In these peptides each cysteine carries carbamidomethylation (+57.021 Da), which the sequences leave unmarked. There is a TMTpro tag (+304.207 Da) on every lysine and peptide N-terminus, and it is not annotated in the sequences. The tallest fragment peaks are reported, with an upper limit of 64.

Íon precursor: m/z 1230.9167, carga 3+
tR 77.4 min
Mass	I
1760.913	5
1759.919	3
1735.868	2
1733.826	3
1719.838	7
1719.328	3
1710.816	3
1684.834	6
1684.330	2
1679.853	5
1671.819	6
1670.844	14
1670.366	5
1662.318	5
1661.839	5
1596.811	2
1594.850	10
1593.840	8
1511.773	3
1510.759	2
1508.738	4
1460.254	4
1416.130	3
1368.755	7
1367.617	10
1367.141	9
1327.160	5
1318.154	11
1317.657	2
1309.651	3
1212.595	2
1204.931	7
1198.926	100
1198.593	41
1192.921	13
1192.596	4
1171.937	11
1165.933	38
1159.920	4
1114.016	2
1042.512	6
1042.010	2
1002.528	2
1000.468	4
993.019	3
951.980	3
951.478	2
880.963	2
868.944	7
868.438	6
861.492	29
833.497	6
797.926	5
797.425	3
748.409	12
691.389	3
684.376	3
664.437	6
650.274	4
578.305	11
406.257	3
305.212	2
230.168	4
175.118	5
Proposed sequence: TGDLGIPPNPEDRS(ph)PS(ph)PEPIYNSEGKR
Confidence: firm
PTMs: phosphorylation on S14 and phosphorylation on S16
Molecular formula: C141[13C]14H248N38[15N]4O57P2
Backbone bonds with an ion: 10 of 26
Measured neutral mass: 3689.728 Da
Fragment assignments: [(175.12, "y1"), (305.21, "tag ion"), (406.26, "b1"), (578.31, "b3"), (650.27, "int. PPNPED"), (664.44, "y3"), (684.38, "y9^2"), (691.39, "b4"), (748.41, "b5"), (797.43, "y11^2"), (797.93, "y11^2 isotope"), (833.50, "a6"), (861.49, "b6"), (868.44, "b14-H3PO4^2"), (868.94, "b14-H3PO4^2 isotope"), (1000.47, "b16-H3PO4^2"), (1042.01, "y15-H3PO4^2"), (1510.76, "b12"), (1511.77, "b12 isotope"), (1593.84, "y11"), (1594.85, "y11 isotope"), (1735.87, "b14-H3PO4"), (1759.92, "y13-H3PO4"), (1760.91, "y13-H3PO4 isotope")]

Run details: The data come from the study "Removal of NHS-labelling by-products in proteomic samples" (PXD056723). The study's record names Homo sapiens and Bos taurus. Sample details: strain: Expi293; material: cell line tryptic peptides; treatment: pooled quench conditions; extract: phosphopeptide enriched (Zr IMAC); pooled channels: Tris, hydroxylamine, methylamine quench. Digestion protease: trypsin. MS instrument: Orbitrap Ascend | fragmentation: HCD.